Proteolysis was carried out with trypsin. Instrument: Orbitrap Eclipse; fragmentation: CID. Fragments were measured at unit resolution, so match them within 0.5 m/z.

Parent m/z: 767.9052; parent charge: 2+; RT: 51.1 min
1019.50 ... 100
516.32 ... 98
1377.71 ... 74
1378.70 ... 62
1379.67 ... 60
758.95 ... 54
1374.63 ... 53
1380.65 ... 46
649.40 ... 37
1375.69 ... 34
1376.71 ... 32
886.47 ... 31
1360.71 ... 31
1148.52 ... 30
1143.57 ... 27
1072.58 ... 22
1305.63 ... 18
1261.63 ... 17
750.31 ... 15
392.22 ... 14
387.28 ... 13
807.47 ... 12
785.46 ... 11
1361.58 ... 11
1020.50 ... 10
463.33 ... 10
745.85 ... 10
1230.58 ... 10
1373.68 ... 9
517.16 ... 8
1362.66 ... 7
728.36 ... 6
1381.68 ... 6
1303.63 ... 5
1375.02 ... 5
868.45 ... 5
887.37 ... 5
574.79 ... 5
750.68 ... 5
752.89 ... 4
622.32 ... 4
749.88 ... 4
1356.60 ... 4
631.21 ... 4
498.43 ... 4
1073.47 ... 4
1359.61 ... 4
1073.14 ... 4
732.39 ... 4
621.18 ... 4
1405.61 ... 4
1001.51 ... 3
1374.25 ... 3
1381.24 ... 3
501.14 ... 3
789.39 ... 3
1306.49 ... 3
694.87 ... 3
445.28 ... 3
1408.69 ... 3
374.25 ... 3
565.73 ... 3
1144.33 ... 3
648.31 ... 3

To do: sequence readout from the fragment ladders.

The precursor appears at m/z 767.9052 with charge 2+; its neutral mass is 1533.796 Da.

y series | from C-terminus | start H2O + H+ (19.018):
y? 387.28: +368.26 = a gap that this step does not resolve
y? 516.32: +129.04 = E
y? 728.36: +212.04 = maybe D + P, or L/I + V; order not shown
y? 785.46: +57.10 = G
y? 886.47: +101.01 = T
y? 1072.58: +186.11 = maybe W, or A + D, or E + G, or S + V; order not shown
y? 1143.57: +70.99 = A
What remains between the final y ion and the whole peptide (MH+)? 391.23 = S with the terminal +304.21

The b series goes from the N-terminus, and its starting value is a proton (1.007):
b1 392.22: +391.21 = S with the terminal +304.21
b2 463.33: +71.11 = A
b? 649.40: +186.07 = maybe W, or A + D, or E + G, or S + V; order not shown
b? 750.31: +100.91 = T
b? 807.47: +57.16 = G
b? 1019.50: +212.03 = maybe D + P, or L/I + V; order not shown
b? 1148.52: +129.02 = E
b? 1261.63: +113.11 = L/I
b? 1360.71: +99.08 = V
Last b -> MH+ - H2O (whole peptide): 156.08 = R

Reading, N- to C-terminus: [+304.2071]-SA{186.07}TG{212.03}ELVR (unresolved stretches are given as masses). Mass does not tell L from I, so L stands for either.

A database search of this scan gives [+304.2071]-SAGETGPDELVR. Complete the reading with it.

186.07 = GE (calculated 186.064)
212.03 = PD (calculated 212.080)
Its calculated mass is 1533.796 Da, and the precursor gives 1533.796.

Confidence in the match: secure, 99%
Annotated peaks: y(3) = 387.28 | b(1) = 392.22 | b(2)-H2O = 445.28 | b(2) = 463.33 | y(4) = 516.32 | y(4) isotope = 517.16 | b(4) = 649.40 | y(6) = 728.36 | b(5)-H2O = 732.39 | b(5) = 750.31 | parent-H2O++ = 758.95 | y(7) = 785.46 | b(6)-H2O = 789.39 | b(6) = 807.47 | y(8)-H2O = 868.45 | y(8) = 886.47 | y(8) isotope = 887.37 | b(8)-H2O = 1001.51 | b(8) = 1019.50 | b(8) isotope = 1020.50 | y(10) = 1072.58 | y(11) = 1143.57 | b(9) = 1148.52 | b(10) = 1261.63 | b(11) = 1360.71 | b(11) isotope = 1361.58